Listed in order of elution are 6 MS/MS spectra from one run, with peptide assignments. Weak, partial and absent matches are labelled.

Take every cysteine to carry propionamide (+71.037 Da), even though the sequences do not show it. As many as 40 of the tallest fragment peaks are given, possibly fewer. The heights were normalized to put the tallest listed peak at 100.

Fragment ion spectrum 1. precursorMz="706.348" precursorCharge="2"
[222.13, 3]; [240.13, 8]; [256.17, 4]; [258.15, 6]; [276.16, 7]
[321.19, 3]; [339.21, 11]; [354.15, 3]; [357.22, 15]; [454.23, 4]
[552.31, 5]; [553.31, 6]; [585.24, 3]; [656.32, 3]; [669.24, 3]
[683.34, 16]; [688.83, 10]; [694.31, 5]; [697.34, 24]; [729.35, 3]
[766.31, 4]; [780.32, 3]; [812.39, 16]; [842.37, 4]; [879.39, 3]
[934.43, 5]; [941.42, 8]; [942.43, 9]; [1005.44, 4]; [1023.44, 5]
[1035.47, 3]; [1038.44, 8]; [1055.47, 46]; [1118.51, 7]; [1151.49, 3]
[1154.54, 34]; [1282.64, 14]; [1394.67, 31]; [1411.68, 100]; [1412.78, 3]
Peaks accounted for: 276.16 y2, 552.31 y4, 683.34 y5, 812.39 y6, 941.42 y7, 1055.47 y8, 1154.54 y9, 1282.64 y10, 258.15 b2, 357.22 b3, 729.35 b6, 1023.44 b8, 1038.44 y8-NH3, 240.13 b2-H2O, 339.21 b3-H2O, 454.23 b4-NH3, 842.37 b7-H2O, 1005.44 b8-H2O, 1118.51 b9-H2O, 697.34 precursor-H2O++, 1411.68 precursor
Plausible peptides:
#1 EKVNEEMYIEK (99%)
Modified residues: none | Molecular formula: C61H98N14O22S | Protein: Calcium-dependent secretion activator 2 (CADPS2, Q86UW7) | Observed mass: 1410.681 Da

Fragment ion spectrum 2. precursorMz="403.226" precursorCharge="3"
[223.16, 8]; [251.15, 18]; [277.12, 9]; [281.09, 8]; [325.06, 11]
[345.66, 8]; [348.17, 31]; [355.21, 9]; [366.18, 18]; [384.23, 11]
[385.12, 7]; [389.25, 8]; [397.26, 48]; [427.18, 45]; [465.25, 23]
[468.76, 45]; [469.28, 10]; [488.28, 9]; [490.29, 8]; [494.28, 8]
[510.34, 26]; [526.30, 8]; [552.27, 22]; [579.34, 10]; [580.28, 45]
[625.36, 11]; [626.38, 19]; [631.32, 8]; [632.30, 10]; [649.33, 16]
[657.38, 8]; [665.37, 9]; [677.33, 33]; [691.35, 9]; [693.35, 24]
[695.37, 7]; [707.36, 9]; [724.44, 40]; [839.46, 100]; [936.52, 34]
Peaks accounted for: 397.26 y3, 510.34 y4, 625.36 y5, 724.44 y6, 839.46 y7, 936.52 y8, 468.76 y8++, 366.18 internal DLH, 427.18 internal PDVD, 465.25 internal VDLH, 677.33 internal PDVDLH
Plausible peptides:
#1 VTAPDVDLHLK (98%)
Modified residues: none | Molecular formula: C54H90N14O17 | Protein: Neuroblast differentiation-associated protein AHNAK (AHNAK, Q09666) | Observed mass: 1206.656 Da

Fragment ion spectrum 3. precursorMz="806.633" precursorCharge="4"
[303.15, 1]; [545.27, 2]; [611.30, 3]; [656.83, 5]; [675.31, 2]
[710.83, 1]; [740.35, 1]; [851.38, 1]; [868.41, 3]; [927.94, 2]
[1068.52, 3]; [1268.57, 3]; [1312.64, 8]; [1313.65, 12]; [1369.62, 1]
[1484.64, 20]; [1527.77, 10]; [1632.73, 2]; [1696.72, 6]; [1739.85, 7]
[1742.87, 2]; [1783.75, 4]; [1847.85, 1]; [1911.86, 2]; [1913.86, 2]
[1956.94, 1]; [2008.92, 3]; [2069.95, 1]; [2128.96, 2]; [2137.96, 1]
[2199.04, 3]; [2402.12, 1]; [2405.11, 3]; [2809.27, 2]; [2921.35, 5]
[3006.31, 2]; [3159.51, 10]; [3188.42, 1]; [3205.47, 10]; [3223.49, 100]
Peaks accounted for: 611.30 y5, 740.35 y6, 868.41 y7, 1068.52 y9, 1312.64 y11, 656.83 y11++, 1527.77 y13, 1739.85 y15, 927.94 y16++, 2199.04 y19, 2921.35 y25, 303.15 b2, 545.27 b4, 1268.57 b10, 1369.62 b11, 1484.64 b12, 1696.72 b14, 1783.75 b15, 1911.86 b16, 2008.92 b17, 3006.31 b25, 851.38 y7-NH3, 1632.73 b14-CH4SO, 1847.85 b16-CH4SO, 2137.96 b18-H2O, 3223.49 precursor, 1313.65 y11 M+1
Plausible peptides:
#1 CKLEEM(ox)GFKDTDPDSKPFSLQETYEAK (99%)
Modified residues: oxidation on M6 | Molecular formula: C140H215N33O50S2 | Observed mass: 3222.503 Da

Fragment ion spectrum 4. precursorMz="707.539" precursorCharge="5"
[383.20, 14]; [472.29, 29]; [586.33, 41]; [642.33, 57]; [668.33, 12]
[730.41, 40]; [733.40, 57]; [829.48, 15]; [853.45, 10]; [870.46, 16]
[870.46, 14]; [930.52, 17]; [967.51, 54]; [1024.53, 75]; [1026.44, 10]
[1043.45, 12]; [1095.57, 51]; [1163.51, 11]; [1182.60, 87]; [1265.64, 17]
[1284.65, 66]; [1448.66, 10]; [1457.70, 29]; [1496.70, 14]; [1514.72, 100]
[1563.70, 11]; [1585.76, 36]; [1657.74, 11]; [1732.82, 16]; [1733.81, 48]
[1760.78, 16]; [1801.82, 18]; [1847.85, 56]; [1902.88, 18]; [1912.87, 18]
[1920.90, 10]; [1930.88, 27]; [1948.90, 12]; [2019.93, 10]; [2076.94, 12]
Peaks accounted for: 472.29 y4, 586.33 y5, 733.40 y6, 870.46 y7, 967.51 y8, 1024.53 y9, 1095.57 y10, 1182.60 y11, 642.33 y12++, 1457.70 y13, 1514.72 y14, 1585.76 y15, 383.20 b8++, 1733.81 b16, 1847.85 b17, 1948.90 b18, 2019.93 b19, 2076.94 b20, 1265.64 y12-H2O, 1496.70 y14-H2O, 1930.88 b18-H2O, 1920.90 a18
Plausible peptides:
#1 GLTEGLHGFHVHEFGDNTAGCTSAGPHFNPLSR (90%)
Modified residues: only the fixed ones | Molecular formula: C154H225N47O48S | Protein: Superoxide dismutase [Cu-Zn] (SOD1, P00441) | Observed mass: 3532.659 Da

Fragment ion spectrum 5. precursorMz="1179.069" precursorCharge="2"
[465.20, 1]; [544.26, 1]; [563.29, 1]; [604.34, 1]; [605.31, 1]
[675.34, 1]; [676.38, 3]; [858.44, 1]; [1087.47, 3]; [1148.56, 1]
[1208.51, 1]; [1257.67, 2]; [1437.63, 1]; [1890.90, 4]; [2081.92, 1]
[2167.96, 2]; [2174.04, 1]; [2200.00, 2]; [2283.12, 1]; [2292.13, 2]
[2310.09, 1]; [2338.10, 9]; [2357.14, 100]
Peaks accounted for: 563.29 y4, 676.38 y5, 1257.67 y11, 605.31 b5, 1890.90 b17-NH3, 2357.14 precursor
Plausible peptides:
#1 FPVFNMSYNPAENAVLLCTR (60%)
#2 other (40%)
Observed mass: 2356.123 Da

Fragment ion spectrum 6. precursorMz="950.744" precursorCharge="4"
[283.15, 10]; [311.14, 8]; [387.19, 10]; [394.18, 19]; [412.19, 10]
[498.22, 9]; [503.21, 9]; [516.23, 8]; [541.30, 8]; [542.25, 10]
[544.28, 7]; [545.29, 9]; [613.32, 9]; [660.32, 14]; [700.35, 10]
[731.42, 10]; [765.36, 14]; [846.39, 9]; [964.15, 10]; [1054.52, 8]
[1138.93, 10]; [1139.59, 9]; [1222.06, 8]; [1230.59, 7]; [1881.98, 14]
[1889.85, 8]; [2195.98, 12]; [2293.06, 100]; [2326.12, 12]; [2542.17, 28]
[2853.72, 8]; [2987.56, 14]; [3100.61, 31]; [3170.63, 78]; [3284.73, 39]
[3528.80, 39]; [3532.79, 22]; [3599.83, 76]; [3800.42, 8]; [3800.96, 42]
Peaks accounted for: 544.28 y14+++, 2987.56 y26, 3100.61 y27, 3284.73 y29, 3528.80 y31, 3599.83 y32, 387.19 b4, 516.23 b5, 700.35 b7, 498.22 b5-H2O
Plausible peptides:
#1 SLADELALVDVLEDKLKGEMM(ox)DLQHGSLFLQTPK (30%)
#2 SLADELALVDVLEDKLKGEM(ox)MDLQHGSLFLQTPK (30%)
#3 other (40%)
The site of the modification is ambiguous.
Observed mass: 3798.947 Da

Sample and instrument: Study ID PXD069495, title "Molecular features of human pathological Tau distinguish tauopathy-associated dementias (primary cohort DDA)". Biological source: Homo sapiens. Peptides were generated by digestion with trypsin. The spectra were recorded on timsTOF Pro.